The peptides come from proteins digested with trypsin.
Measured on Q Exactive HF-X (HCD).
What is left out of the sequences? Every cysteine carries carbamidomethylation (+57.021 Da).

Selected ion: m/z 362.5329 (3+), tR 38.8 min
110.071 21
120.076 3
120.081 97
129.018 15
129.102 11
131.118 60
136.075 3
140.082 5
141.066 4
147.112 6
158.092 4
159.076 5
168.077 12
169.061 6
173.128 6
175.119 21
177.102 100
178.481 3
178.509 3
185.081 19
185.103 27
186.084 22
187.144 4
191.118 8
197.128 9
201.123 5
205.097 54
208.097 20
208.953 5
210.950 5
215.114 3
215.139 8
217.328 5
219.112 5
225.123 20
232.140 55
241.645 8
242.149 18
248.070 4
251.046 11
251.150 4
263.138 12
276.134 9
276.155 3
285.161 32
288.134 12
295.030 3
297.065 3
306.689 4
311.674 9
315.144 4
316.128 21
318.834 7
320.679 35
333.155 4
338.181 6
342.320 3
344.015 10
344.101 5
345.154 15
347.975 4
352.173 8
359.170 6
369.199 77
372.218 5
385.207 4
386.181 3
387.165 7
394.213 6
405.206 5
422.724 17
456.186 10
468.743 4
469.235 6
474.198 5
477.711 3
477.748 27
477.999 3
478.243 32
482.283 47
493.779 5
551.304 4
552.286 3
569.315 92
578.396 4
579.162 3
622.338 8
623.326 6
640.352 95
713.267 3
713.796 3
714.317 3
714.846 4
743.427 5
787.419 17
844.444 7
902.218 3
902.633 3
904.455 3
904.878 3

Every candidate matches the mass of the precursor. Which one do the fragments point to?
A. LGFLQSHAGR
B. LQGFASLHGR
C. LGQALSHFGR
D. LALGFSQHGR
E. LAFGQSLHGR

Answer B: LQGFASLHGR.

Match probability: 0.99
Identified fragments: 175.119 -> y1 | 232.140 -> y2 | 369.199 -> y3 | 185.103 -> y3++ | 482.283 -> y4 | 241.645 -> y4++ | 569.315 -> y5 | 285.161 -> y5++ | 640.352 -> y6 | 320.679 -> y6++ | 787.419 -> y7 | 394.213 -> y7++ | 844.444 -> y8 | 422.724 -> y8++ | 242.149 -> b2 | 158.092 -> y1-NH3 | 215.114 -> y2-NH3 | 352.173 -> y3-NH3 | 551.304 -> y5-H2O | 552.286 -> y5-NH3 | 276.155 -> y5-H2O++ | 622.338 -> y6-H2O | 623.326 -> y6-NH3 | 311.674 -> y6-H2O++ | 385.207 -> y7-H2O++ | 477.748 -> y9-H2O++ | 478.243 -> y9-NH3++ | 225.123 -> b2-NH3 | 141.066 -> AS-H2O internal | 159.076 -> AS internal | 173.128 -> SL-CO internal | 177.102 -> GF-CO internal | 191.118 -> FA-CO internal | 201.123 -> SL internal | 205.097 -> GF internal | 219.112 -> FA internal | 251.150 -> LH internal | 276.134 -> GFA internal | 333.155 -> QGF internal | 338.181 -> SLH internal | 110.071 -> imm(H) | 120.081 -> imm(F)